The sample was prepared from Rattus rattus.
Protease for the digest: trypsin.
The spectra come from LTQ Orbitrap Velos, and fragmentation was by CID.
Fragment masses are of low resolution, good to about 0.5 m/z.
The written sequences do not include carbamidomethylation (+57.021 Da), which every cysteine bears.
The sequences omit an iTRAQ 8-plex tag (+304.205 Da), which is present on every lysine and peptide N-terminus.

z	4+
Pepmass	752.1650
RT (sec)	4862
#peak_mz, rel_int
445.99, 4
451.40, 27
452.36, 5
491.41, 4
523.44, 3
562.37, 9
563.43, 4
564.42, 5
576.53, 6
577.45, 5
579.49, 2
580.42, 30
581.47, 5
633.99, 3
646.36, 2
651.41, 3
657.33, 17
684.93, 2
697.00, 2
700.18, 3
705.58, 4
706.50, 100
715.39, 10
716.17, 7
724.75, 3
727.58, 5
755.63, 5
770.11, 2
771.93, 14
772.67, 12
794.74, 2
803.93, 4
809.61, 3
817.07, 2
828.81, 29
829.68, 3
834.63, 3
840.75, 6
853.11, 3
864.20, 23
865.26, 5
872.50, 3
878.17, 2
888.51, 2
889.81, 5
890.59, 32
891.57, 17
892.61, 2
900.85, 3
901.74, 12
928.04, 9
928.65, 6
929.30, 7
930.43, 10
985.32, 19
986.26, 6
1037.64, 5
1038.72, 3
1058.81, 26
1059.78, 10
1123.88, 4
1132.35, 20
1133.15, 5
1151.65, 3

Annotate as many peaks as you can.
y1 at 451.40, y2 at 580.42, y4 at 890.59, y5 at 1037.64, y6 at 1151.65, b7++ at 715.39, b8++ at 771.93, b9++ at 828.81, b10++ at 864.20, b11++ at 928.04, b12++ at 985.32, b13++ at 1058.81, b14++ at 1132.35, y2-H2O at 562.37, y4-H2O at 872.50, b7-H2O++ or b13+++ at 706.50, y1 isotope at 452.36, y2 isotope at 581.47, y4 isotope at 891.57

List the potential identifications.
EKDGDLYILAQNFFYEK (confidence 99%)

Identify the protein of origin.
Heparan sulfate 2-O-sulfotransferase 1 (Hs2st1, G3V7N0, Rattus norvegicus), residues 334 to 350.

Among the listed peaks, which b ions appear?
b7, b8, b9, b10, b11, b12, b13 and b14.